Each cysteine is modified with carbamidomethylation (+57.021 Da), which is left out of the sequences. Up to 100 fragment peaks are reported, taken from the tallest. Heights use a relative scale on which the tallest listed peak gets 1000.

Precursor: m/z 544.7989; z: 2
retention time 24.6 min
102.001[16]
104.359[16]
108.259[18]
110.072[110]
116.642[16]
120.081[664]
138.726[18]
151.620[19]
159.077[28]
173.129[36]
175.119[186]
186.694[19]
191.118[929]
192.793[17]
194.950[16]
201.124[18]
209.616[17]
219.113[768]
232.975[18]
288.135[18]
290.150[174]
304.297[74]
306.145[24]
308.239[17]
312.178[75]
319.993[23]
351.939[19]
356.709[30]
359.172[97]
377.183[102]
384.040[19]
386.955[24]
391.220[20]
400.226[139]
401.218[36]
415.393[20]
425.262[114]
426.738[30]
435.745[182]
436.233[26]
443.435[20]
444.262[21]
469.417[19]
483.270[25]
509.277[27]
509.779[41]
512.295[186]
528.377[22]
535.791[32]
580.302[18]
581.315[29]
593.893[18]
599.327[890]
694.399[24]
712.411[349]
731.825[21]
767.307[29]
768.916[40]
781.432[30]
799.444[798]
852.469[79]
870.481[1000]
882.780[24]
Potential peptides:
* AFASLSSLHR, probability 99%
Chemical formula: C48H77N15O14; Calculated monoisotopic mass: 1087.5774 Da; Error: +5.3 ppm; Intensity explained: 91%; Backbone bonds with an ion: 9 of 9; Precursor neutral mass: 1087.583 Da; Order taken from the database: none
Fragment annotation: [(870.481, "y8"), (191.118, "a2"), (599.327, "y5"), (799.444, "y7"), (219.113, "b2"), (120.081, "imm F"), (712.411, "y6"), (175.119, "y1"), (512.295, "y4"), (435.745, "y8^2"), (290.150, "b3"), (400.226, "y7^2"), (425.262, "y3"), (110.072, "imm H"), (377.183, "b4"), (359.172, "b4-H2O"), (852.469, "y8-H2O"), (312.178, "y2"), (173.129, "SL-CO internal"), (535.791, "precursor-H2O^2"), (356.709, "y6^2"), (781.432, "y7-H2O"), (426.738, "y8-H2O^2"), (581.315, "y5-H2O"), (159.077, "AS internal"), (509.277, "y9^2"), (306.145, "FAS internal"), (694.399, "y6-H2O"), (391.220, "y7-H2O^2"), (201.124, "SL internal"), (288.135, "FAS-H2O internal")]

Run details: The sample material stems from Homo sapiens. Digestion enzyme: trypsin. The spectra were recorded with HCD fragmentation.